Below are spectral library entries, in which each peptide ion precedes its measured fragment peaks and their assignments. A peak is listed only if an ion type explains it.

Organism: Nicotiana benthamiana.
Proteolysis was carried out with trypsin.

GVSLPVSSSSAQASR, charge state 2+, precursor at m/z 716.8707
226.12|12 (b3-H2O)
284.16|11 (int(PVS))
361.17|9 (int(VSSS))
444.22|8 (y4-NH3)
454.27|7 (b5)
538.77|17 (y11++)
619.32|13 (y6)
706.35|6 (y7)
793.38|20 (y8)
880.41|75 (y9)
979.47|6 (y10)
1058.53|2 (y11-H2O)
1076.53|100 (y11)
1276.67|3 (y13)
Estimated confidence: 99%

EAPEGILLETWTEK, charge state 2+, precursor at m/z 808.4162
276.16|2 (y2)
377.21|6 (y3)
397.21|11 (int(PEGI))
409.17|5 (b4-H2O)
466.19|9 (b5-H2O)
597.28|8 (b6)
664.33|5 (y5)
692.36|3 (b7-H2O)
699.36|2 (y12-H2O++)
699.87|3 (y12-NH3++)
710.38|10 (b7)
793.37|16 (y6)
906.45|12 (y7)
1019.54|15 (y8)
1189.64|12 (y10)
1415.75|100 (y12)
Estimated confidence: 99%